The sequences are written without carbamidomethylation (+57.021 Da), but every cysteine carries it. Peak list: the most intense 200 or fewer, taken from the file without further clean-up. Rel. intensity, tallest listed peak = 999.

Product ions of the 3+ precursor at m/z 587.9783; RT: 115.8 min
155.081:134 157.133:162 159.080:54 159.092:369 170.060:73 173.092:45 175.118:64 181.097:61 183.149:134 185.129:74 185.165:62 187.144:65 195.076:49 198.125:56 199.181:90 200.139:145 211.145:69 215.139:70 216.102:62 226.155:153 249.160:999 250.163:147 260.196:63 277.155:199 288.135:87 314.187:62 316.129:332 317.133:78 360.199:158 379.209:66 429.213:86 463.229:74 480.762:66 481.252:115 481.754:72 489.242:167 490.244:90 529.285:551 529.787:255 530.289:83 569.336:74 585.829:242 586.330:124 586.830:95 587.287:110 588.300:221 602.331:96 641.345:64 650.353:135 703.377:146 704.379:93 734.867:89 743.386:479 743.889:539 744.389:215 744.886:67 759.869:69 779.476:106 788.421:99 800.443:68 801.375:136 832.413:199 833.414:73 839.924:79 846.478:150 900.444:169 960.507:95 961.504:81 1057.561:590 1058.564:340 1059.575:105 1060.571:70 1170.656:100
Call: YIWELPKETIEGQR - high, 99%
Modifications: none; Calculated mass: 1760.9097 Da; Mass error: +1.9 ppm; Matched intensity: 75%; Bond coverage: 11 of 13; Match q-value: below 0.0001; Taxon: Aquifex aeolicus; Measured neutral mass: 1760.913 Da
Peak annotations: immonium W (159.092) | y(1) (175.118) | int(LP-CO) (183.149) | int(TI-CO) (187.144) | int(LP) (211.145) | int(TI) (215.139) | int(PK) (226.155) | a(2) (249.160) | a(2) isotope (250.163) | b(2) (277.155) | int(WE-CO) (288.135) | int(WE) (316.129) | int(WE) isotope (317.133) | y(3) (360.199) | int(IWE) (429.213) | b(3) (463.229) | y(8)++ (480.762) | y(4) (489.242) | y(4) isotope (490.244) | y(9)++ (529.285) | y(9)++ isotope (529.787) | y(9)++ 2nd isotope (530.289) | y(10)++ (585.829) | y(10)++ isotope (586.330) | y(10)++ 2nd isotope (586.830) | y(5) (602.331) | y(11)-H2O++ (641.345) | y(11)++ (650.353) | y(6) (703.377) | y(6) isotope (704.379) | y(12)-NH3++ (734.867) | y(12)++ (743.386) | y(12)++ isotope (743.889) | y(12)++ 2nd isotope (744.389) | y(12)++ 3rd isotope (744.886) | y(7) (832.413) | y(7) isotope (833.414) | y(8) (960.507) | y(8) isotope (961.504) | y(9) (1057.561) | y(9) isotope (1058.564) | y(9) 2nd isotope (1059.575) | y(9) 3rd isotope (1060.571) | y(10) (1170.656)

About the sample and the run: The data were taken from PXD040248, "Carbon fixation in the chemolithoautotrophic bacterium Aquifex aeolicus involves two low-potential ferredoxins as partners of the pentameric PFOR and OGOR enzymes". Source species: Aquifex aeolicus. Conditions of this sample: strain: VF5; material: cells; medium: SME mineral medium with H2/CO2 and thiosulfate; time: late exponential phase; extract: soluble fraction. The protease used was trypsin. MS/MS on Q Exactive, fragmentation by HCD.